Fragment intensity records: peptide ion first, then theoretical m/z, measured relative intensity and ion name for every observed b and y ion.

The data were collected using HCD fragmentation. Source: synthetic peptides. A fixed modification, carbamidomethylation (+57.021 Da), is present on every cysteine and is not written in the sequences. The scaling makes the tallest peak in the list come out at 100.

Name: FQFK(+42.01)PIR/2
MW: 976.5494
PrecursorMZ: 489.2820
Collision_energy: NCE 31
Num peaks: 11
175.119 8 y(1)
276.134 27 b(2)
278.184 1 y(4)^2
288.203 1 y(2)
351.719 3 y(5)^2
385.256 37 y(3)
415.748 2 y(6)^2
423.203 2 b(3)
555.361 20 y(4)
702.430 100 y(5)
830.488 8 y(6)

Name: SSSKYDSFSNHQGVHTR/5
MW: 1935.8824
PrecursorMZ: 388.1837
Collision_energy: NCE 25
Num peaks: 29
175.071 29 b(2)
175.119 11 y(1)
207.116 34 y(3)^2
276.167 24 y(2)
278.816 17 y(7)^3
285.161 9 y(5)^2
316.830 7 y(8)^3
345.841 21 y(9)^3
394.864 16 y(10)^3
413.226 34 y(3)
417.720 41 y(7)^2
423.874 16 y(11)^3
462.217 10 y(12)^3
474.742 22 y(8)^2
512.294 5 y(4)
516.571 25 y(13)^3
518.258 100 y(9)^2
559.269 13 y(14)^3
569.315 38 y(5)
588.280 3 y(15)^3
591.792 28 y(10)^2
635.308 57 y(11)^2
668.289 19 b(6)
692.821 42 y(12)^2
697.374 27 y(6)
755.321 4 b(7)
774.353 10 y(13)^2
834.433 6 y(7)
902.389 3 b(8)

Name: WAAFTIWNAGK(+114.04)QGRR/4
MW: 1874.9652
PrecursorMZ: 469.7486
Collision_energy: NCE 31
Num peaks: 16
175.119 5 y(1)
258.124 6 b(2)
329.161 7 b(3)
379.723 1 y(5)^2
396.211 2 y(9)^3
408.233 14 y(6)^2
443.752 31 y(7)^2
476.229 2 b(4)
500.773 90 y(8)^2
540.290 1 y(13)^3
577.277 5 b(5)
593.813 100 y(9)^2
650.355 9 y(10)^2
690.361 2 b(6)
700.879 9 y(11)^2
774.413 3 y(12)^2

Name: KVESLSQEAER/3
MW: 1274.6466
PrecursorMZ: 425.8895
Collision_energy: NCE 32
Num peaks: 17
175.119 73 y(1)
188.103 3 y(3)^2
228.171 5 b(2)
304.162 24 y(2)
322.684 3 b(6)^2
357.213 9 b(3)
375.199 83 y(3)
444.245 33 b(4)
451.235 1 b(8)^2
504.241 100 y(4)
557.329 36 b(5)
574.283 2 y(10)^2
632.300 24 y(5)
644.361 8 b(6)
719.332 14 y(6)
772.420 5 b(7)
901.463 1 b(8)

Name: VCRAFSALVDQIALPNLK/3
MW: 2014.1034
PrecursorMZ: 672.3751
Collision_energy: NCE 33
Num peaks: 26
147.113 6 y(1)
260.197 8 y(2)
374.240 2 y(3)
396.695 8 b(7)^2
416.207 3 b(3)
453.237 16 b(8)^2
471.293 100 y(4)
487.245 2 b(4)
502.771 7 b(9)^2
560.284 11 b(10)^2
584.377 22 y(5)
624.314 7 b(11)^2
634.313 6 b(5)
655.414 80 y(6)
680.856 2 b(12)^2
721.345 5 b(6)
768.498 25 y(7)
792.382 43 b(7)
878.464 5 b(16)^2
896.556 6 y(8)
905.466 66 b(8)
1004.535 19 b(9)
1011.583 20 y(9)
1110.652 4 y(10)
1119.562 19 b(10)
1247.620 18 b(11)

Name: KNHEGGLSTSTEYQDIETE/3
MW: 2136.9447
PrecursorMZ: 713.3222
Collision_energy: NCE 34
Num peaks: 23
148.060 100 y(1)
249.108 96 y(2)
312.148 5 b(6)^2
368.690 4 b(7)^2
378.151 3 y(3)
380.204 4 b(3)
412.206 4 b(8)^2
462.730 6 b(9)^2
491.235 3 y(4)
506.246 3 b(10)^2
509.247 9 b(4)
556.770 3 b(11)^2
621.291 27 b(12)^2
623.290 6 b(6)
702.823 7 b(13)^2
736.374 17 b(7)
766.852 4 b(14)^2
823.406 10 b(8)
824.366 17 b(15)^2
924.453 7 b(9)
1011.485 5 b(10)
1112.533 4 b(11)
1241.576 9 b(12)

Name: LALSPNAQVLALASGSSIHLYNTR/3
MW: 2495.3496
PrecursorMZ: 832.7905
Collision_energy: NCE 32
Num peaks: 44
175.119 8 y(1)
185.128 100 b(2)
276.167 5 y(2)
298.213 37 b(3)
385.245 26 b(4)
390.210 16 y(3)
402.212 13 y(6)^2
458.754 3 y(7)^2
502.270 4 y(8)^2
545.786 4 y(9)^2
553.273 38 y(4)
574.296 8 y(10)^2
617.812 20 y(11)^2
653.331 23 y(12)^2
666.357 32 y(5)
667.377 12 b(7)
709.873 25 y(13)^2
745.392 31 y(14)^2
795.436 3 b(8)
801.934 39 y(15)^2
803.416 49 y(6)
851.468 24 y(16)^2
894.504 11 b(9)
915.497 11 y(17)^2
916.007 11 b(19)^2
916.500 18 y(7)
951.016 15 y(18)^2
1003.532 15 y(8)
1007.588 2 b(10)
1008.037 10 y(19)^2
1056.563 42 y(20)^2
1078.625 5 b(11)
1090.564 11 y(9)
1100.079 13 y(21)^2
1147.585 34 y(10)
1156.621 3 y(22)^2
1192.140 2 y(23)^2
1234.617 51 y(11)
1305.655 55 y(12)
1418.739 32 y(13)
1489.776 31 y(14)
1602.860 23 y(15)
1701.928 8 y(16)
1831.007 1 b(19)

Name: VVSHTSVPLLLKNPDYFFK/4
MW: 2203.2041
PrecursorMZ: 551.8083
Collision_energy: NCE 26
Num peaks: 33
147.113 3 y(1)
199.144 5 b(2)
294.181 3 y(2)
306.161 3 b(6)^2
355.695 3 b(7)^2
404.222 14 b(8)^2
408.700 6 y(6)^2
423.235 2 b(4)
428.904 1 y(10)^3
441.250 2 y(3)
460.764 2 b(9)^2
465.721 2 y(7)^2
498.950 100 y(12)^3
517.306 1 b(10)^2
524.283 4 b(5)
529.769 11 y(8)^2
586.311 23 y(9)^2
604.313 8 y(4)
611.315 22 b(6)
640.352 2 y(16)^3
642.853 53 y(10)^2
669.363 18 y(17)^3
694.917 1 b(13)^2
699.395 26 y(11)^2
702.386 12 y(18)^3
710.383 41 b(7)
747.921 57 y(12)^2
816.393 13 y(6)
891.495 4 y(15)^2
920.520 7 b(9)
930.436 13 y(7)
1058.531 5 y(8)
1171.615 2 y(9)

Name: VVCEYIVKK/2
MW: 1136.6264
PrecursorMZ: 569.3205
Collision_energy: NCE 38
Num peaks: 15
147.113 41 y(1)
199.144 53 b(2)
275.208 87 y(2)
359.175 10 b(3)
374.276 63 y(3)
470.252 21 y(7)^2
487.360 29 y(4)
488.217 7 b(4)
519.786 8 y(8)^2
650.424 47 y(5)
651.281 4 b(5)
764.365 2 b(6)
779.466 31 y(6)
939.497 100 y(7)
1038.565 17 y(8)

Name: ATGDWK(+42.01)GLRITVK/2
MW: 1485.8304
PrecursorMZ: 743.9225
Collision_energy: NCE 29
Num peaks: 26
147.113 45 y(1)
173.092 13 b(2)
246.181 27 y(2)
345.140 15 b(4)
347.229 18 y(3)
460.313 5 y(4)
514.270 14 b(9)^2
531.220 6 b(5)
571.856 100 y(9)^2
616.414 17 y(5)
621.336 20 b(11)^2
629.369 13 y(10)^2
657.880 72 y(11)^2
701.325 12 b(6)
708.404 39 y(12)^2
729.498 5 y(6)
758.347 4 b(7)
786.520 76 y(7)
956.625 34 y(8)
1027.532 17 b(9)
1140.616 13 b(10)
1142.704 24 y(9)
1241.664 31 b(11)
1257.731 7 y(10)
1314.753 23 y(11)
1340.732 46 b(12)

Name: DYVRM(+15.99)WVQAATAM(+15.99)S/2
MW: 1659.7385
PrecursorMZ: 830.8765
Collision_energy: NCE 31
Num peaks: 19
253.085 2 y(2)
279.098 16 b(2)
324.122 84 y(3)
378.166 3 b(3)
483.729 18 b(7)^2
496.207 17 y(5)
534.267 16 b(4)
547.758 43 b(8)^2
567.244 11 y(6)
583.277 35 b(9)^2
669.319 7 b(11)^2
681.302 13 b(5)
695.303 11 y(7)
867.382 26 b(6)
966.450 100 b(7)
1094.509 55 b(8)
1165.546 38 b(9)
1283.587 3 y(11)
1337.631 37 b(11)